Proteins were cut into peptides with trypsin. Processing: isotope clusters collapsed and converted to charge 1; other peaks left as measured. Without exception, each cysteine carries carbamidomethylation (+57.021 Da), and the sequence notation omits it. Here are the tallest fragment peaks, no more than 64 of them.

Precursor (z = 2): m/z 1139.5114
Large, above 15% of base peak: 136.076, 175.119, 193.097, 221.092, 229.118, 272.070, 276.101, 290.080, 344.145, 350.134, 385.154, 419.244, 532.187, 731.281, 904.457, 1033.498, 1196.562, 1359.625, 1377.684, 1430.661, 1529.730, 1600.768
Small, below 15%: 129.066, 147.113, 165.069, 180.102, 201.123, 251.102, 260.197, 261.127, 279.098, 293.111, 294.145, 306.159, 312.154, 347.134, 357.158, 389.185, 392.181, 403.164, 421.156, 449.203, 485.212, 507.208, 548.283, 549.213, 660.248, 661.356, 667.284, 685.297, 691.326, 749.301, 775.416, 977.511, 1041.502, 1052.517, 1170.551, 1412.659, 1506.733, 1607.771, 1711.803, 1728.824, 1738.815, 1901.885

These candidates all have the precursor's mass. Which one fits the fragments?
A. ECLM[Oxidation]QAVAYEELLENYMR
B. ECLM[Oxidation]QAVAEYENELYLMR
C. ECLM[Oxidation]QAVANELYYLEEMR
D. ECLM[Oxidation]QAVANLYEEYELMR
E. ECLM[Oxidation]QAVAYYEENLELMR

E, that is, ECLM[Oxidation]QAVAYYEENLELMR. Match counts for b and y ions: 11 for A, 11 for B, 10 for C, 12 for D and 16 for E.

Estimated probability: 99%
Peak annotations:
175.119 → y1
306.159 → y2
419.244 → y3
548.283 → y4
775.416 → y6
904.457 → y7
1033.498 → y8
1196.562 → y9
1359.625 → y10
1430.661 → y11
1529.730 → y12
1600.768 → y13
1728.824 → y14
290.080 → b2
403.164 → b3
749.301 → b6
1412.659 → y11-H2O
1711.803 → y14-NH3
272.070 → b2-H2O
385.154 → b3-H2O
532.187 → b4-H2O
660.248 → b5-H2O
685.297 → b6-CH4SO
731.281 → b6-H2O
261.127 → internal LM[Oxidation]
276.101 → internal M[Oxidation]Q
293.111 → internal YE
389.185 → internal LM[Oxidation]Q
421.156 → internal CLM[Oxidation]
549.213 → internal CLM[Oxidation]Q
136.076 → Y immonium